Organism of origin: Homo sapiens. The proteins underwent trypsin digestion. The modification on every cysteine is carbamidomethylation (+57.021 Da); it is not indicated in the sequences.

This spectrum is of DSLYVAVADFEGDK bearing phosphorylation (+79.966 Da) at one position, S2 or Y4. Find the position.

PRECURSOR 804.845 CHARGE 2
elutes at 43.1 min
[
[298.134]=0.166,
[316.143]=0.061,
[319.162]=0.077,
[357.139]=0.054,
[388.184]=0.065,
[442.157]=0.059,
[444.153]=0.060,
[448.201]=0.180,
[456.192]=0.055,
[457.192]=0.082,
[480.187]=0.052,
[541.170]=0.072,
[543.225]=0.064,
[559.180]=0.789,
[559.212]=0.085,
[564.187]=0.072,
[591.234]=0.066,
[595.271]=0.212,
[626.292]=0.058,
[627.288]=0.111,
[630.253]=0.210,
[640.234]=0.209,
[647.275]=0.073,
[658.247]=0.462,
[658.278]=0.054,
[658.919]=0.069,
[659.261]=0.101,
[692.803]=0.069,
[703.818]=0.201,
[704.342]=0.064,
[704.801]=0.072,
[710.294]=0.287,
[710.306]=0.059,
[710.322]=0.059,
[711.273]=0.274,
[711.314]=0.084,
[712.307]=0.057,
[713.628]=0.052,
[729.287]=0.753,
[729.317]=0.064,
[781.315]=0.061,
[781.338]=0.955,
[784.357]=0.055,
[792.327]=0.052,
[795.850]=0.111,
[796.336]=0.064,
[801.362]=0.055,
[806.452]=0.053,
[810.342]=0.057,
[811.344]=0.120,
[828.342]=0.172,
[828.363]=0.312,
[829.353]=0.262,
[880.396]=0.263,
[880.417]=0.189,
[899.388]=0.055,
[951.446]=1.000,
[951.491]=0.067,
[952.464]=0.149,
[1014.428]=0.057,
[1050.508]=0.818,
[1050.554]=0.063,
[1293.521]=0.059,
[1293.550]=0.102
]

The site that agrees with y11^2 at 647.275, y12^2 at 703.818 and y11 at 1293.550 is Y4 and not S2. The peptide is DSLY[+79.9663]VAVADFEGDK; the site is Y4.

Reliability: very high
Assignments:
319.162 → y3 +GDK
448.201 → y4 +E
595.271 → y5 +F
710.294 → y6 +D
781.338 → y7 +A
880.396 → y8 +V
951.446 → y9 +A
1050.508 → y10 +V
1293.550 → y11 +Y[+79.9663]
647.275 → y11^2
703.818 → y12^2 +L
559.180 → b4
658.247 → b5 +V
729.287 → b6 +A
828.363 → b7 +V
899.388 → b8 +A
1014.428 → b9 +D
298.134 → b3-H2O
541.170 → b4-H2O
640.234 → b5-H2O
711.273 → b6-H2O
810.342 → b7-H2O
630.253 → a5
795.850 → precursor-H2O^2
796.336 → precursor-NH3^2
444.153 → internal SLY[+79.9663]
456.192 → internal LY[+79.9663]V
543.225 → internal SLY[+79.9663]V